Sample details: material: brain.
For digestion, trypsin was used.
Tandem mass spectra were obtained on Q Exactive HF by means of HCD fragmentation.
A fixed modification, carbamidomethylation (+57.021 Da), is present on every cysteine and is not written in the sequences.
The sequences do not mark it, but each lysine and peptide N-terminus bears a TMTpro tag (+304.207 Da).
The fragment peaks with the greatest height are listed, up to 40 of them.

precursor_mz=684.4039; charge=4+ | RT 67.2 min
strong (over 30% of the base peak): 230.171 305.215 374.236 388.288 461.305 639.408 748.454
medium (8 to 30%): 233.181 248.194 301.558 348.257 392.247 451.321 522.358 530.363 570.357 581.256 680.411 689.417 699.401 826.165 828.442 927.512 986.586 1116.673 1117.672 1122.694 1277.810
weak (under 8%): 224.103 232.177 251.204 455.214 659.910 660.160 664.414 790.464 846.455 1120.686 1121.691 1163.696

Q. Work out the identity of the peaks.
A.
| m/z | ion |
|---|---|
| 451.321 | y1 +K |
| 522.358 | y2 +A |
| 748.454 | y4 +PE |
| 1277.810 | y6 +PK |
| 639.408 | y6 2+ |
| 570.357 | b3-H3PO4 |
| 699.401 | b4-H3PO4 |
| 828.442 | b5-H3PO4 |
| 927.512 | b6-H3PO4 |
| 680.411 | b7-H3PO4 2+ |
| 659.910 | parent-H3PO4 4+ |
| 455.214 | PVEE internal |
| 790.464 | EEVK internal |
| 986.586 | PVEEVK internal |
| 305.215 | intact tag |
| 660.160 | parent-H3PO4 4+ iso1 |

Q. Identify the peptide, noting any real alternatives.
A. S[+79.9663]PVEEVKPKPEAK, 99%

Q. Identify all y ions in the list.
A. y1, y2, y4 and y6.

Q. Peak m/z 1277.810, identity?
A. m/z 1277.810 is assigned as y6, that is, the last 6 residues (PKPEAK), charge 1+.